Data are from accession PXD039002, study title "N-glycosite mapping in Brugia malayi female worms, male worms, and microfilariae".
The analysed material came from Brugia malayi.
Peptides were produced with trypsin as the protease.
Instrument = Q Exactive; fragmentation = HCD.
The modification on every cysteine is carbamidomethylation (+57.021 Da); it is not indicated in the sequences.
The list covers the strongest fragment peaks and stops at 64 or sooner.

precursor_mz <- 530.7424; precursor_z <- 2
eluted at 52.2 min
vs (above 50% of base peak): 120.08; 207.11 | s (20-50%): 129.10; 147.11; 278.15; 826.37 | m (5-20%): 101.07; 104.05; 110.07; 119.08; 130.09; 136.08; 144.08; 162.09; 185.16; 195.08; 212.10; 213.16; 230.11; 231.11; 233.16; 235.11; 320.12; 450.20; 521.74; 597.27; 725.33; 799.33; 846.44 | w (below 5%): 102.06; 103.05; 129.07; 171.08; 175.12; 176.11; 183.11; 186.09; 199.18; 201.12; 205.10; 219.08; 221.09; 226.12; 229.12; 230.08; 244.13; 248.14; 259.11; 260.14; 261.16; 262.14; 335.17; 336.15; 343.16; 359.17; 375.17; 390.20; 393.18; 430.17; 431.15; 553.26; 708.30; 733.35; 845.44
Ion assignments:
* 147.11 = y1
* 278.15 = y2
* 393.18 = y3
* 450.20 = y4
* 597.27 = y5
* 725.33 = y6
* 826.37 = y7
* 235.11 = b2
* 336.15 = b3
* 129.10 = y1-H2O
* 130.09 = y1-NH3
* 260.14 = y2-H2O
* 375.17 = y3-H2O
* 708.30 = y6-NH3
* 207.11 = a2
* 521.74 = precursor-H2O^2
* 205.10 = internal FG
* 212.10 = internal TQ-H2O
* 230.11 = internal TQ
* 320.12 = internal FGD
* 101.07 = imm(Q)
* 104.05 = imm(M)
* 120.08 = imm(F)
Putative IDs:
  SFTQFGDMK (confidence 99%)
Modifications: none
Formula: C47H69N11O15S
Error: +0.7 ppm
Matched intensity: 68%
Bonds covered: 7 of 8